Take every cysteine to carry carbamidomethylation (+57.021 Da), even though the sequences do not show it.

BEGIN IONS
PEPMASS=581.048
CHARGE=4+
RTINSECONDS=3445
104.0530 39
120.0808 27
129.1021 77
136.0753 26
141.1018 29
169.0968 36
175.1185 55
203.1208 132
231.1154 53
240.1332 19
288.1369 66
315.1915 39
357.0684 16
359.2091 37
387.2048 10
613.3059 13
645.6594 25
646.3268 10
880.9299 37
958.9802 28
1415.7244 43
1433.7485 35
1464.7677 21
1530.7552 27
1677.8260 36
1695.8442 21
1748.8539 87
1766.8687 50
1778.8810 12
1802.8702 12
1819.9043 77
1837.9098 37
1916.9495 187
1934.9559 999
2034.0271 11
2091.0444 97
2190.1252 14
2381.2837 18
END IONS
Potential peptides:
- MVGVPAAFDMMLTGRNIRADR: fairly high, 90%
Calculated mass: 2320.1602 Da | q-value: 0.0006 | Source protein: Trifunctional enzyme subunit alpha, mitochondrial (Hadha, Q8BMS1) | Location: 191-211 | Neutral mass: 2320.163 Da | Residues whose order the peaks leave open: F8-D9, M10-D20
Peak annotations:
104.0530 imm. M
120.0808 imm. F
141.1018 internal PA-CO
169.0968 internal PA
175.1185 y1
203.1208 a2
231.1154 b2
240.1332 internal PAA
288.1369 b3
359.2091 a4
387.2048 b4
613.3059 y16+++
645.6594 y17+++
958.9802 y17-H2O++
1415.7244 y12-H2O
1433.7485 y12
1530.7552 y13-H2O
1677.8260 y14-H2O
1695.8442 y14
1748.8539 y15-H2O
1766.8687 y15
1819.9043 y16-H2O
1837.9098 y16
1916.9495 y17-H2O
1934.9559 y17
2034.0271 y18
2091.0444 y19
2190.1252 y20

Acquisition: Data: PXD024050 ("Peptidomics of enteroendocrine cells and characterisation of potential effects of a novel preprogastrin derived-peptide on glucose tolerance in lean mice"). Sample origin: Mus musculus. Digestion was done with trypsin. Acquisition instrument: Q Exactive.